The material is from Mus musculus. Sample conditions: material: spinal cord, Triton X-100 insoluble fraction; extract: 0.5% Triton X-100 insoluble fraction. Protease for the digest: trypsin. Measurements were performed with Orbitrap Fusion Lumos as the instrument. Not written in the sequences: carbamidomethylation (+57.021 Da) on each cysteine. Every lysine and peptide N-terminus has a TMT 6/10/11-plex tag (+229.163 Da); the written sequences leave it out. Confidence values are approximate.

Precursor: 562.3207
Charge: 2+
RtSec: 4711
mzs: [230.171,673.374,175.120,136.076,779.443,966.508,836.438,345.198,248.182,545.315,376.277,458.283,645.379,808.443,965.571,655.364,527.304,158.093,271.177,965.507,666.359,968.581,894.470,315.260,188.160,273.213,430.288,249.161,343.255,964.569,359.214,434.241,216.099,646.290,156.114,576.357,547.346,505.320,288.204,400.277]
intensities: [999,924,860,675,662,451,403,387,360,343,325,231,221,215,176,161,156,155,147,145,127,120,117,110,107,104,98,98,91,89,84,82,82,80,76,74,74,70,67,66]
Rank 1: DLSQYIR 99%
Elemental formula: C47[13C]4H83N12[15N]O15
Monoisotopic mass: 1122.6236 Da
Precursor error: +2.9 ppm
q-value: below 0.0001
Neutral mass: 1122.627 Da
Ion assignments:
175.120: y1 +R
288.204: y2 +I
666.359: y5 +SQY
779.443: y6 +L
345.198: b1 +D
458.283: b2 +L
545.315: b3 +S
673.374: b4 +Q
836.438: b5 +Y
158.093: y1-17
271.177: y2-17
434.241: y3-17
527.304: b3-18
655.364: b4-18
430.288: a2
645.379: a4
808.443: a5
216.099: int SQ
136.076: imm. Y
230.171: whole tag